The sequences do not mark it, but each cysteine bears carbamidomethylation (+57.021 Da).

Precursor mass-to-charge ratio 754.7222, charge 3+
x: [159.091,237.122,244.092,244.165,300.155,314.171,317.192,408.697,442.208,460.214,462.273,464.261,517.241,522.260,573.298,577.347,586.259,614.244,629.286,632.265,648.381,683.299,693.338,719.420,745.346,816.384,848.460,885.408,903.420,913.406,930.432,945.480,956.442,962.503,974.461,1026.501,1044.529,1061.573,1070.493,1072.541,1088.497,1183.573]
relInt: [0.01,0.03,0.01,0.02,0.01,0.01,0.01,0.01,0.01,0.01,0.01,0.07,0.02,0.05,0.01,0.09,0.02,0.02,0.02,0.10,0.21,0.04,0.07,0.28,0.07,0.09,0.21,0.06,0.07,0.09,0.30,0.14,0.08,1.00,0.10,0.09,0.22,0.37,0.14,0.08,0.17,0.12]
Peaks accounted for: 317.19 (y3 +AAR), 464.26 (y4 +F), 577.35 (y5 +L), 648.38 (y6 +A), 719.42 (y7 +A), 848.46 (y8 +E), 962.50 (y9 +N), 1061.57 (y10 +V), 460.21 (b5), 903.42 (b10), 974.46 (b11 +A), 1088.50 (b12 +N), 945.48 (y9-NH3), 442.21 (b5-H2O), 586.26 (b7-H2O), 885.41 (b10-H2O), 956.44 (b11-H2O), 1070.49 (b12-H2O), 1183.57 (b13-H2O), 244.09 (NE internal), 300.16 (ADL internal), 517.24 (PGFSGA internal)
Ranking:
- GTPGFSGADLANLVNEAALFAAR [0.99]
Modified residues: none
Molecular formula: C100H156N28O32
Calculated mass: 2261.1440 Da
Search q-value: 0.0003
Order not shown by the fragments: G1-F5, S6-L10, A21-R23

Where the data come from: Proteins were proteolysed with trypsin. The experiment used Q Exactive as its mass spectrometer.